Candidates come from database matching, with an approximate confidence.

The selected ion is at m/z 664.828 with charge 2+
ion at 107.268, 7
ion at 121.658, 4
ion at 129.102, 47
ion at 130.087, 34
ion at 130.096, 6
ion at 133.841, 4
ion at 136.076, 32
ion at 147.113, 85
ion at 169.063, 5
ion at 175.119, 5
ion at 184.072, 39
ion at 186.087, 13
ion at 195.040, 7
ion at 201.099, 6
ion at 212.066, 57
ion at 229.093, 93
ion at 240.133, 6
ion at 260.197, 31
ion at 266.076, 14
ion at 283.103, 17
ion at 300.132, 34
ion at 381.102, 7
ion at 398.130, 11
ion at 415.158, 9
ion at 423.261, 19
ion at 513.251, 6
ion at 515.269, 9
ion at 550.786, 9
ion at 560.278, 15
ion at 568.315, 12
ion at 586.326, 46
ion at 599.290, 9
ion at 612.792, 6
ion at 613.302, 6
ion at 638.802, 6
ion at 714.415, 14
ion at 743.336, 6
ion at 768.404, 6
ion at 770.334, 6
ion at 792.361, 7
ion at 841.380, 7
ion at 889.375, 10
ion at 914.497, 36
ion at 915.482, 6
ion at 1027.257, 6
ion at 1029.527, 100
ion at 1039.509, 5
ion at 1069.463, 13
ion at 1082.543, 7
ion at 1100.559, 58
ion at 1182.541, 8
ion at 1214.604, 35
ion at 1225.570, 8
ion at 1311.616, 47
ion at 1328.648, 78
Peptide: NNADAEKYYLK
Probability correct: 0.99
Theoretical neutral mass: 1327.6408 Da
Bonds covered: 9 of 10
Neutral mass: 1327.641 Da
Residues whose order the peaks leave open: A5-E6
Fragment annotation:
ion at 107.268, 7 <n/a>
ion at 121.658, 4 <n/a>
ion at 129.102, 47 <y1-H2O>
ion at 130.087, 34 <y1-NH3>
ion at 130.096, 6 <n/a>
ion at 133.841, 4 <n/a>
ion at 136.076, 32 <immonium Y>
ion at 147.113, 85 <y1>
ion at 169.063, 5 <n/a>
ion at 175.119, 5 <n/a>
ion at 184.072, 39 <n/a>
ion at 186.087, 13 <internal NA>
ion at 195.040, 7 <n/a>
ion at 201.099, 6 <a2>
ion at 212.066, 57 <b2-NH3>
ion at 229.093, 93 <b2>
ion at 240.133, 6 <n/a>
ion at 260.197, 31 <y2>
ion at 266.076, 14 <n/a>
ion at 283.103, 17 <b3-NH3>
ion at 300.132, 34 <b3>
ion at 381.102, 7 <n/a>
ion at 398.130, 11 <b4-NH3>
ion at 415.158, 9 <b4>
ion at 423.261, 19 <y3>
ion at 513.251, 6 <n/a>
ion at 515.269, 9 <y8++>
ion at 550.786, 9 <y9++>
ion at 560.278, 15 <n/a>
ion at 568.315, 12 <y4-H2O>
ion at 586.326, 46 <y4>
ion at 599.290, 9 <y10-NH3++>
ion at 612.792, 6 <n/a>
ion at 613.302, 6 <n/a>
ion at 638.802, 6 <n/a>
ion at 714.415, 14 <y5>
ion at 743.336, 6 <b7>
ion at 768.404, 6 <n/a>
ion at 770.334, 6 <n/a>
ion at 792.361, 7 <n/a>
ion at 841.380, 7 <n/a>
ion at 889.375, 10 <b8-NH3>
ion at 914.497, 36 <y7>
ion at 915.482, 6 <n/a>
ion at 1027.257, 6 <n/a>
ion at 1029.527, 100 <y8>
ion at 1039.509, 5 <n/a>
ion at 1069.463, 13 <b9>
ion at 1082.543, 7 <y9-H2O>
ion at 1100.559, 58 <y9>
ion at 1182.541, 8 <b10>
ion at 1214.604, 35 <y10>
ion at 1225.570, 8 <n/a>
ion at 1311.616, 47 <n/a>
ion at 1328.648, 78 <p>

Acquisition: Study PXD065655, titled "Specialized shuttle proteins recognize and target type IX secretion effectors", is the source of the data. The sample material stems from Flavobacterium johnsoniae. Sample details: strain: CJ1827 (streptomycin-resistant derivative of ATCC 17061); material: cell lysate; medium: Casitone Yeast Extract (CYE); extract: anti-GFP co-immunoprecipitation after DSSO cross-linking. Proteins were subjected to digestion with trypsin. Measurements were performed with Q Exactive Plus as the instrument. The peak lists were processed by MaxQuant, which moves fragments of known charge to their 1+ m/z.